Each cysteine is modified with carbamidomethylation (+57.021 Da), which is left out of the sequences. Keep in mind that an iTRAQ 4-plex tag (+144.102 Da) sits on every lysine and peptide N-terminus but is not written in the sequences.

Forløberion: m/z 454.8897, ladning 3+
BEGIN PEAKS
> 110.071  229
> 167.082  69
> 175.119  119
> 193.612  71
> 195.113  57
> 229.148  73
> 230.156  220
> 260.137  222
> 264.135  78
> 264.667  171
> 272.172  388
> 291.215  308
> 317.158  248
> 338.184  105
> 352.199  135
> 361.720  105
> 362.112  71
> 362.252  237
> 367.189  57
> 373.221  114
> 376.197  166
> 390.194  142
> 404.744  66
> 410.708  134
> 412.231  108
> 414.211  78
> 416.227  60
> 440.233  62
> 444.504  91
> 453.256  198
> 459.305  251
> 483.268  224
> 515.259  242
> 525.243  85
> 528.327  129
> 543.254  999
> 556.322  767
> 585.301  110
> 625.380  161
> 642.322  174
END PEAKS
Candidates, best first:
  DGPEPPS(ph)PAK (99%)
Mods: phosphorylation on S7
Chemical formula: C51[13C]6H92N13[15N]2O21P
Calculated mass: 1361.6472 Da
Precursor error: +0.1 ppm
Species: Homo sapiens
Measured neutral mass: 1361.647 Da
Order not shown by the fragments: P5-S7
Fragment ions:
BEGIN PEAKS
> 110.071  229 [?]
> 167.082  69 [?]
> 175.119  119 [?]
> 193.612  71 [?]
> 195.113  57 [int PP]
> 229.148  73 [?]
> 230.156  220 [y3++]
> 260.137  222 [b1]
> 264.135  78 [?]
> 264.667  171 [y4-H3PO4++]
> 272.172  388 [?]
> 291.215  308 [y1]
> 317.158  248 [b2]
> 338.184  105 [?]
> 352.199  135 [?]
> 361.720  105 [y6-H3PO4++]
> 362.112  71 [int PPS(ph)]
> 362.252  237 [y2]
> 367.189  57 [?]
> 373.221  114 [?]
> 376.197  166 [?]
> 390.194  142 [?]
> 404.744  66 [?]
> 410.708  134 [y6++]
> 412.231  108 [?]
> 414.211  78 [b3]
> 416.227  60 [?]
> 440.233  62 [?]
> 444.504  91 [?]
> 453.256  198 [?]
> 459.305  251 [y3]
> 483.268  224 [?]
> 515.259  242 [a4]
> 525.243  85 [b4-H2O]
> 528.327  129 [y4-H3PO4]
> 543.254  999 [b4]
> 556.322  767 [?]
> 585.301  110 [?]
> 625.380  161 [y5-H3PO4]
> 642.322  174 [?]
END PEAKS

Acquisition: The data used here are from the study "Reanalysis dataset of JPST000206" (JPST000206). The origin of the sample is Homo sapiens. Experimental condition: strain: HCT116; material: cells; extract: IMAC phosphopeptide enrichment; itraq mix: metastatic clone (116, 117) and non-metastatic parent clone (114, 115). The protein sample was treated with trypsin for digestion. Instrument used: LTQ Orbitrap Velos.